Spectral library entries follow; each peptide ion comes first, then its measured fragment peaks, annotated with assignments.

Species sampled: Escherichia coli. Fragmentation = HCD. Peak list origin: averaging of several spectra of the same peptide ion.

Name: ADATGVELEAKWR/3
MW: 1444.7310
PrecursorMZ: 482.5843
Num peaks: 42
102.06 14 immonium E
110.07 14
115.09 15
120.08 63
129.10 66 internal GV-CO
130.09 10
136.08 23
141.07 82
145.10 16 internal AT-CO
147.11 11
157.10 24 internal GV
159.08 78 a2
173.09 17 internal AT
175.12 38 y1
187.07 100 b2
212.10 22
215.14 10
230.11 11 a3
242.11 11
258.11 24 b3
258.14 11 internal TGV
286.14 18 internal GVE
301.19 15
313.15 14
361.20 25 y2
387.19 10 internal TGVE
401.73 18 y6²⁺
457.25 21 y7-H2O²⁺
466.25 32 y7²⁺
489.29 20 y3
515.79 21 y8²⁺
544.30 84 y9²⁺
560.33 47 y4
594.82 56 y10²⁺
630.34 46 y11²⁺
672.40 23
678.85 11 y12-H2O²⁺
687.85 18 y12²⁺
689.37 63 y5
802.46 59 y6
931.50 83 y7
1087.59 23 y9
Assignment confidence: 99%